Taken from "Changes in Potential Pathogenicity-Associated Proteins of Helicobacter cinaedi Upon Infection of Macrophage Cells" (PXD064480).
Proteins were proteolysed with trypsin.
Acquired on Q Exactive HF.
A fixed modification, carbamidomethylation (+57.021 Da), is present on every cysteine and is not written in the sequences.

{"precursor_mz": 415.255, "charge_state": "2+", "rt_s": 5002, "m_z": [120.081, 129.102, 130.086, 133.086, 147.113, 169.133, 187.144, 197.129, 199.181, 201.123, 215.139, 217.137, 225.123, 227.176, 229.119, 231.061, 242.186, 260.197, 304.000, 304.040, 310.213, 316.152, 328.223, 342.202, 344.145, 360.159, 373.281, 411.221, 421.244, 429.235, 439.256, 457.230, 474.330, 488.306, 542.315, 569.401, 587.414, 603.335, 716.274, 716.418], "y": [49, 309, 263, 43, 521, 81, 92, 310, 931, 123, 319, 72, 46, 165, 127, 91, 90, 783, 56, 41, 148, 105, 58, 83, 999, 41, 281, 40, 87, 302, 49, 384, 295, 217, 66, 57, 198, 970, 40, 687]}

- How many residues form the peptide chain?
  7 amino acid residues.

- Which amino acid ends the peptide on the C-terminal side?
  Lysine (K)

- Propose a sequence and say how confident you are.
  LLDDIIK 0.99

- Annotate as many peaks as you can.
  - y(1)-H2O, 129.102
- y(1)-NH3, 130.086
- y(1), 147.113
- a(2), 199.181
- internal LD-CO, 201.123
- b(2), 227.176
- internal LD, 229.119
- internal DD, 231.061
- y(2)-H2O, 242.186
- y(2), 260.197
- b(3), 342.202
- internal LDD, 344.145
- y(3), 373.281
- a(4), 429.235
- b(4), 457.230
- y(4), 488.306
- y(5), 603.335
- y(6), 716.418

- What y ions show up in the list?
  y1, y2, y3, y4, y5 and y6.